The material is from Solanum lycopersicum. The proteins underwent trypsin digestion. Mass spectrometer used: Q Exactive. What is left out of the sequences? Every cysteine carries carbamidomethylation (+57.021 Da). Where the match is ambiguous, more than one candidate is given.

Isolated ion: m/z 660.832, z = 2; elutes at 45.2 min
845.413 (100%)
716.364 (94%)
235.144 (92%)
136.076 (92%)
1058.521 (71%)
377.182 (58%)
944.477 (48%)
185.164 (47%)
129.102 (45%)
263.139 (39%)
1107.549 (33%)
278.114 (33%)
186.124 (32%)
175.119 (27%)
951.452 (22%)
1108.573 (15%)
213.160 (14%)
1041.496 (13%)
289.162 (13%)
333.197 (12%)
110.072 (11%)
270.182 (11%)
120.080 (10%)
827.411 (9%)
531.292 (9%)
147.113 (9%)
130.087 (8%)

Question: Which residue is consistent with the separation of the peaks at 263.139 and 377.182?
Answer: Gap 114.043: asparagine (N), residue mass 114.043.

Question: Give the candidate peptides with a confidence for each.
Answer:
1) VYNVEGQIENR | 99%

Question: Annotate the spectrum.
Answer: y1 175.119 | y2 289.162 | y4 531.292 | y6 716.364 | y7 845.413 | y8 944.477 | y9 1058.521 | b2 263.139 | b3 377.182 | y7-H2O 827.411 | y9-NH3 1041.496 | a2 235.144 | YN internal 278.114 | Imm-Y 136.076

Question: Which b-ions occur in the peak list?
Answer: b2 and b3.

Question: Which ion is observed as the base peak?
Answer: The m/z 845.413 peak is y7, meaning the last 7 residues (EGQIENR), charge 1+.

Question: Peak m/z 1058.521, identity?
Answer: Peak at m/z 1058.521, assigned y9: the last 9 residues (NVEGQIENR), charge 1+.

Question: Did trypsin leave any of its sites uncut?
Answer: No, none.